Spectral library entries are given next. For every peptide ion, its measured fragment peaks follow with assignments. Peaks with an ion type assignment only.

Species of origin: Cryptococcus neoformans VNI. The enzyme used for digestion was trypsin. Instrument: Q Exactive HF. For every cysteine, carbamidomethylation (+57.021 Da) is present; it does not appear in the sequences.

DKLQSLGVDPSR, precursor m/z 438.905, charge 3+
60.0450 4 immonium S
70.0658 9 immonium P
72.0814 63 immonium V
84.0449 4 immonium Q-NH3
84.0813 6 immonium K-NH3
86.0969 100 immonium L/I
88.0398 6 a1
101.0714 3 immonium Q
129.1023 27 int GV-CO
157.0971 10 int GV
173.1284 8 int SL-CO
175.1188 9 y1
180.1054 9 y3^2+
187.1076 3 int VD-CO
201.1233 5 int SL
215.1024 4 int VD
226.1184 4 b2-H2O
237.6187 5 y4^2+
242.1503 3 int LQ
244.1288 4 b2
262.1509 3 y2
272.1234 4 int GVD
339.2029 3 b3-H2O
341.1924 2 y3-H2O
342.1768 2 y3-NH3
357.2130 3 b3
359.2032 85 y3
468.2443 2 b4-NH3
474.2302 32 y4
485.2708 5 b4
554.2925 10 b5-H2O
572.3032 14 b5
630.3197 31 y6
724.3987 2 b7-H2O
725.3859 2 b7-NH3
742.4080 6 b7
Confidence in the match: 99%

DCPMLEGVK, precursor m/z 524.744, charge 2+
70.0658 29 immonium P
72.0815 34 immonium V
84.0450 5 immonium E-H2O
84.0814 7 immonium K-NH3
86.0970 100 immonium L/I
88.0399 10 a1
102.0554 6 immonium E
104.0533 3 immonium M
129.1024 19 y1-H2O
130.0864 6 y1-NH3
133.0430 3 immonium C(cam)
147.1129 13 y1
201.1058 3 int PM-CO
215.1392 21 int LE-CO
229.1009 4 int PM
243.1339 3 int LE
248.0700 26 a2
276.0649 62 b2
303.2023 6 y3
387.2148 44 y7^2+
414.2342 3 y4-H2O
432.2453 9 y4
467.2297 3 y8^2+
545.3304 11 y5
627.3207 3 int PMLEGV
676.3713 5 y6
773.4227 47 y7
Confidence in the match: 99%